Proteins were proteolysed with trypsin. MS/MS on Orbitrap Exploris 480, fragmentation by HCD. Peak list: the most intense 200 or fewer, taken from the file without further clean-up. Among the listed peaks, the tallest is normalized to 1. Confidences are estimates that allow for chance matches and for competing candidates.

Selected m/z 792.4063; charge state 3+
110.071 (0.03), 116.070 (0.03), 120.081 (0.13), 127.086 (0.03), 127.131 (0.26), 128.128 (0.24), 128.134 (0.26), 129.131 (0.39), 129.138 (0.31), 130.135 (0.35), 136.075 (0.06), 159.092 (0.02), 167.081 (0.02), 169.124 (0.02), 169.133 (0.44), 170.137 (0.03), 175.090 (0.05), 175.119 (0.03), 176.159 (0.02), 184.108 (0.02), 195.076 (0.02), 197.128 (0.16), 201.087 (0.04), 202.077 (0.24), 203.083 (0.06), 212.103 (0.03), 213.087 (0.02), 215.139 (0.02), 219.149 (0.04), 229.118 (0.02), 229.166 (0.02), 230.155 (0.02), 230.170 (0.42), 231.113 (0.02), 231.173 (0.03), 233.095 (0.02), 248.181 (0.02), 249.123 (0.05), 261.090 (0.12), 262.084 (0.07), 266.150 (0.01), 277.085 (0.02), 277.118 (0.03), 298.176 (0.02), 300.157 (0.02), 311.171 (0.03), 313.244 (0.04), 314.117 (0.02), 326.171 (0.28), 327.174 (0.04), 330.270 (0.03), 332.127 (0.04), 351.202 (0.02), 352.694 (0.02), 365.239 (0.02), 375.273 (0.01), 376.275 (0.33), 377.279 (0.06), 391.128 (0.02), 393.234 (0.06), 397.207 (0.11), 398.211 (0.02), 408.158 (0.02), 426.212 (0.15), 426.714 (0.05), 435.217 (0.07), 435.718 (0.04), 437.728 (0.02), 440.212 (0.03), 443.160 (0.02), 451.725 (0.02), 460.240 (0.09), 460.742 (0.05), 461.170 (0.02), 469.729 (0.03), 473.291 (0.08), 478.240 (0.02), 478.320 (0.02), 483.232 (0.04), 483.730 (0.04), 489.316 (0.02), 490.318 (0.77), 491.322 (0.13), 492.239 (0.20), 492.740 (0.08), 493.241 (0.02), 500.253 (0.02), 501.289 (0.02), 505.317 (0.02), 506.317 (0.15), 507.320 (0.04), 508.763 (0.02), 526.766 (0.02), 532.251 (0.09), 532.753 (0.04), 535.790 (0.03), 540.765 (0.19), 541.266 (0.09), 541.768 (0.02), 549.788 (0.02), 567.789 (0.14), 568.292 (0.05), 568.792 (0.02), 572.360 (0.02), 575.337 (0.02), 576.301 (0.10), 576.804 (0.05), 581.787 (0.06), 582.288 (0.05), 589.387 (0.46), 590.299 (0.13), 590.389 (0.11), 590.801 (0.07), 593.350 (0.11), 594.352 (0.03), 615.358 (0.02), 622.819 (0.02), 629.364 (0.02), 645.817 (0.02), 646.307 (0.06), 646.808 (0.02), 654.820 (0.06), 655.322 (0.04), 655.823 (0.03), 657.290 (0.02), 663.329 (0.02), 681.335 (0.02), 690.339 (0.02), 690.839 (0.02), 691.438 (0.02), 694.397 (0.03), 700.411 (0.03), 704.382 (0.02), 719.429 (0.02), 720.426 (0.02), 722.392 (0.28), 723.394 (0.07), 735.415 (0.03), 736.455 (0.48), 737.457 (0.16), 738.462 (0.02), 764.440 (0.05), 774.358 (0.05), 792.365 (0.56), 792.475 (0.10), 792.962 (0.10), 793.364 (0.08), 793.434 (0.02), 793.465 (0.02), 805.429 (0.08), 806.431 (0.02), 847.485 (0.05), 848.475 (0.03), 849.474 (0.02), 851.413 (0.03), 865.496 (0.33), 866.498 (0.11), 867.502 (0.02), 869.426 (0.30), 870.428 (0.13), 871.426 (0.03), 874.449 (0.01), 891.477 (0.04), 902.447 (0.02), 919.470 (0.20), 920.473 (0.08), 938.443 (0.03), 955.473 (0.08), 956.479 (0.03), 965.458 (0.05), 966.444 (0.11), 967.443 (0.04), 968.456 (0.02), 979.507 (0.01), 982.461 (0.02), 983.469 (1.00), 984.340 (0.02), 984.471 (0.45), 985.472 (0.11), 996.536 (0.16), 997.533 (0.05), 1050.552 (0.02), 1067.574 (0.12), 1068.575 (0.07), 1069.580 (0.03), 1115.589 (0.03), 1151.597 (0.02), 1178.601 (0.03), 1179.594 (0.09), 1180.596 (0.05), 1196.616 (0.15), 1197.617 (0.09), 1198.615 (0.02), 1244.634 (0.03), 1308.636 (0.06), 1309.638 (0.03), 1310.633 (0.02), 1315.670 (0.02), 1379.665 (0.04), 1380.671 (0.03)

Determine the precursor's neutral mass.
The value is 2374.197 Da, the product of (m/z − 1.00728) and 3.

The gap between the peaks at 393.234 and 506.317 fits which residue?
A gap of 113.083 fits leucine or isoleucine (L/I), residue mass 113.084.

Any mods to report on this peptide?
Yes, a TMT 6/10/11-plex tag on the N-terminus, oxidation on M5 and a TMT 6/10/11-plex tag on K16.

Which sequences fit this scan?
(+229.16)-YLSEM(+15.99)NPVEAMEFVNK(+229.16) (99%)

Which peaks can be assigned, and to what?
983.469 = b6, 490.318 = y2, 736.455 = y4, 589.387 = y3, 984.471 = b6 M+1, 169.133 = internal PV-CO, 230.170 = intact tag, 129.131 = reporter, 130.135 = reporter, 865.496 = y5, 376.275 = y1, 129.138 = reporter, 869.426 = b5, 326.171 = internal PVE, 722.392 = b4, 127.131 = reporter, 128.134 = reporter, 128.128 = reporter, 919.470 = b6-CH4SO, 737.457 = y4 M+1, 197.128 = internal PV, 996.536 = y6, 506.317 = b2, 1196.616 = y8, 590.299 = y8-NH3^2, 120.081 = immonium F, 491.322 = y2 M+1, 870.428 = b5 M+1, 1067.574 = y7, 261.090 = internal ME, 966.444 = b6-NH3, 985.472 = b6 M+2, 866.498 = y5 M+1, 397.207 = internal PVEA, 590.389 = y3 M+1, 593.350 = b3, 1197.617 = y8 M+1, 1179.594 = b8, 920.473 = b6-CH4SO M+1, 805.429 = b5-CH4SO, 955.473 = a6, 473.291 = y2-NH3, 1068.575 = y7 M+1, 723.394 = b4 M+1, 590.801 = y8-NH3^2 M+1, 262.084 = internal M(+15.99)N, 136.075 = immonium Y, 1308.636 = b9, 377.279 = y1 M+1, 203.083 = internal AM, 393.234 = b1, 847.485 = y5-H2O, 175.090 = internal AM-CO, 997.533 = y6 M+1, 965.458 = b6-H2O, 1180.596 = b8 M+1, 249.123 = internal EF-CO, 332.127 = internal EAM, 201.087 = internal EA, 967.443 = b6-NH3 M+1, 507.320 = b2 M+1, 1379.665 = b10, 327.174 = internal PVE M+1, 277.118 = internal EF, 231.173 = intact tag M+1, 440.212 = internal NPVE, 1244.634 = b9-CH4SO, 956.479 = a6 M+1, 1309.638 = b9 M+1, 311.171 = internal NPV, 848.475 = y5-NH3, 170.137 = internal PV-CO M+1, 1115.589 = b8-CH4SO, 851.413 = b5-H2O, 1178.601 = y8-H2O, 594.352 = b3 M+1, 694.397 = a4, 871.426 = b5 M+2, 1069.580 = y7 M+2, 1380.671 = b10 M+1, 212.103 = internal NP, 806.431 = b5-CH4SO M+1, 365.239 = a1, 572.360 = y3-NH3, 408.158 = internal MEF, 867.502 = y5 M+2, 277.085 = internal EM(+15.99), 233.095 = internal ME-CO, 575.337 = b3-H2O, 1151.597 = a8, 314.117 = internal EAM-H2O, 704.382 = b4-H2O, 461.170 = internal EAME, 391.128 = internal EM(+15.99)N, 719.429 = y4-NH3, 738.462 = y4 M+2, 1310.633 = b9 M+2, 398.211 = internal PVEA M+1, 1198.615 = y8 M+2, 1050.552 = y7-NH3, 229.118 = internal VE, 184.108 = internal NP-CO, 720.426 = y4-NH3 M+1, 657.290 = internal PVEAME, 300.157 = internal VEA, 849.474 = y5-NH3 M+1, 478.320 = a2, 1315.670 = b10-CH4SO, 979.507 = y6-NH3

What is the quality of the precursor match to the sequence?
+0.7 ppm, based on a calculated m/z of 792.4058.

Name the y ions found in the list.
y1, y2, y3, y4, y5, y6, y7 and y8.

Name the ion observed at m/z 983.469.
The peak at m/z 983.469 is the ion b6, which here means the first 6 residues (YLSEMN), charge 1+.

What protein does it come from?
Transcription termination factor Rho (rho, A0A0N1KSG1, Chryseobacterium indologenes), residues 573 to 588.